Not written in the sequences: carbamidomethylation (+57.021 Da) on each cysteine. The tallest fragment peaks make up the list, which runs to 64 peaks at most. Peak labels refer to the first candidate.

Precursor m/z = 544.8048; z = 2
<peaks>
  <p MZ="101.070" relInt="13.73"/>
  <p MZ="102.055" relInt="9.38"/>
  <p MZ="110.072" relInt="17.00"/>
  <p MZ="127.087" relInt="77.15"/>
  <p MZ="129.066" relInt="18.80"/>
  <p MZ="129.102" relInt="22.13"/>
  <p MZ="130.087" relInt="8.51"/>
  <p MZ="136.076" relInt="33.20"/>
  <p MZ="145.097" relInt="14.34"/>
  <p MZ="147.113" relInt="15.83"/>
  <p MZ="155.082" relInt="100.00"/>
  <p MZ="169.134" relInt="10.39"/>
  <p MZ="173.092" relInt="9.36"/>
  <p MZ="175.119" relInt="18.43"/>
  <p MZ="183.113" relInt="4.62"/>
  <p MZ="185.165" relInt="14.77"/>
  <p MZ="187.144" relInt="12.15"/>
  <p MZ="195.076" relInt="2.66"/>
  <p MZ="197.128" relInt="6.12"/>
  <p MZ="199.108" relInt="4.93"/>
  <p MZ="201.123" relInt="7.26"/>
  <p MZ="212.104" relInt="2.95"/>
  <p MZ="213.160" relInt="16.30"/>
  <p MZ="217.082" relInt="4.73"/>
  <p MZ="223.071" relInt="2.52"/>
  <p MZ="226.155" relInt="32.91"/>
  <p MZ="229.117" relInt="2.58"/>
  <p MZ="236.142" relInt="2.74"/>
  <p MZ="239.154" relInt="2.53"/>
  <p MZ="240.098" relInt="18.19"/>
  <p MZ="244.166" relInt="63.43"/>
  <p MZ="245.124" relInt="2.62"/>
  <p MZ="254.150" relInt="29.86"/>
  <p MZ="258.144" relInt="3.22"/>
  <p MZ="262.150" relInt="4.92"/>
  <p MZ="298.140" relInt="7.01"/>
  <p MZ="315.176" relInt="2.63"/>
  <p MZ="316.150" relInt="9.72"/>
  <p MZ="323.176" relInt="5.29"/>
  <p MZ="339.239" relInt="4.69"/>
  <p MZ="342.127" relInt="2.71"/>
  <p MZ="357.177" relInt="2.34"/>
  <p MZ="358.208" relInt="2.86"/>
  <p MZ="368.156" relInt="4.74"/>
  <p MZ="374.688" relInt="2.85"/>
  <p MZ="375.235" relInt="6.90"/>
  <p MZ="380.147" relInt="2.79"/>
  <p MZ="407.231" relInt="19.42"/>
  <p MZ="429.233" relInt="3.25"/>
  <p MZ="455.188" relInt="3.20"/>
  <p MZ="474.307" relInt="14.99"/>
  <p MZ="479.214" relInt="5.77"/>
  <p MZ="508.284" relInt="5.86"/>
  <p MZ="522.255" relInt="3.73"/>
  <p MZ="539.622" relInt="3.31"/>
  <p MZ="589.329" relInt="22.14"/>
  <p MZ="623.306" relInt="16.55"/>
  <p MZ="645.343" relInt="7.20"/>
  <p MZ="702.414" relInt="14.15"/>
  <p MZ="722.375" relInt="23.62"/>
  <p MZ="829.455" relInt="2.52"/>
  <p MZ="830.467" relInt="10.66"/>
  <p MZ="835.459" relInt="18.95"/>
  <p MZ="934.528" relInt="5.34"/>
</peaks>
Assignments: 155.082 [b2], 127.087 [a2], 244.166 [y2], 136.076 [Imm-Y], 226.155 [a3], 254.150 [b3], 722.375 [y6], 129.102 [y1-H2O], 407.231 [y3], 835.459 [y7], 623.306 [y5], 213.160 [internal VI], 147.113 [y1], 185.165 [internal VI-CO], 169.134 [internal PV-CO], 316.150 [internal VTD], 130.087 [y1-NH3], 201.123 [internal VT], 298.140 [internal VTD-H2O], 197.128 [internal PV], 479.214 [internal VTDY], 934.528 [y8], 217.082 [internal TD], 183.113 [internal VT-H2O], 522.255 [y4], 429.233 [internal IVTD], 380.147 [internal TDY], 236.142 [b3-H2O]
Call: GPVIVTDYPK, probability 99%
Modifications: none; Formula: C51H81N11O15; Monoisotopic mass: 1087.5914 Da; Backbone bonds with an ion: 8 of 9; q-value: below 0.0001; Neutral mass: 1087.595 Da
Looks chimeric with: EQQLDVLSR [z=2] - 175.119 [y1], 262.150 [y2], 375.235 [y3], 474.307 [y4], 589.329 [y5], 702.414 [y6]

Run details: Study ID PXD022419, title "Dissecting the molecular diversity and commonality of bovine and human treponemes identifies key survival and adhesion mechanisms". Sample conditions: material: cell pellet. Digestion: trypsin. MS/MS acquired on Q Exactive.